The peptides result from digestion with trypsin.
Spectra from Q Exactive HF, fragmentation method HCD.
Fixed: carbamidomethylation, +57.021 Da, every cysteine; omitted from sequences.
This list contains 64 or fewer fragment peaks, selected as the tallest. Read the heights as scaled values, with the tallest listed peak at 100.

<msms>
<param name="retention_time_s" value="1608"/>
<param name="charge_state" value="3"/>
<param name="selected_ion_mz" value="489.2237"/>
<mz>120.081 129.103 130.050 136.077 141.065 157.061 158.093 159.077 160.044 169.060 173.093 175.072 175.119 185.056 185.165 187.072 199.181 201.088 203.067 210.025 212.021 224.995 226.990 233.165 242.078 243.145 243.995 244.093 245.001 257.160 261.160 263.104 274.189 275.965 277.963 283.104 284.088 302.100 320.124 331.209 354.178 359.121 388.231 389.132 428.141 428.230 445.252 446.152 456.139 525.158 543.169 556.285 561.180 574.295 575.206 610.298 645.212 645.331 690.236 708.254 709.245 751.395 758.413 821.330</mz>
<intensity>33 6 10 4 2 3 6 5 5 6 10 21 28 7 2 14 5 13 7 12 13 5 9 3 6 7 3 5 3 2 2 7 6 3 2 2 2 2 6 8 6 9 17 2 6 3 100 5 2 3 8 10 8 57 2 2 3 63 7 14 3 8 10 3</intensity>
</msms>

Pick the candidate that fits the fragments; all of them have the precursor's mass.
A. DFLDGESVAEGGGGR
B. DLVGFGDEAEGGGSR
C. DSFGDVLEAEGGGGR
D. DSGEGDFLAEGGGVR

D, sequence DSGEGDFLAEGGGVR.

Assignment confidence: confident, 99%
Ion assignments: immonium F = 120.081, y1-NH3 = 158.093, int GE-CO = 159.077, int GE-H2O = 169.060, int AE-CO = 173.093, a2 = 175.072, y1 = 175.119, b2-H2O = 185.056, int GE = 187.072, int AE = 201.088, b2 = 203.067, int FL-CO = 233.165, b3-H2O = 242.078, int GEG = 244.093, y2-NH3 = 257.160, int FL = 261.160, int DF = 263.104, y2 = 274.189, int EGD-H2O = 284.088, int EGD = 302.100, int GDF = 320.124, y3 = 331.209, int GEGD = 359.121, y4 = 388.231, b4 = 389.132, b5-H2O = 428.141, y5-NH3 = 428.230, y5 = 445.252, b5 = 446.152, b6-H2O = 543.169, y6-H2O = 556.285, b6 = 561.180, y6 = 574.295, y7 = 645.331, b7-H2O = 690.236, b7 = 708.254, y8 = 758.413, b8 = 821.330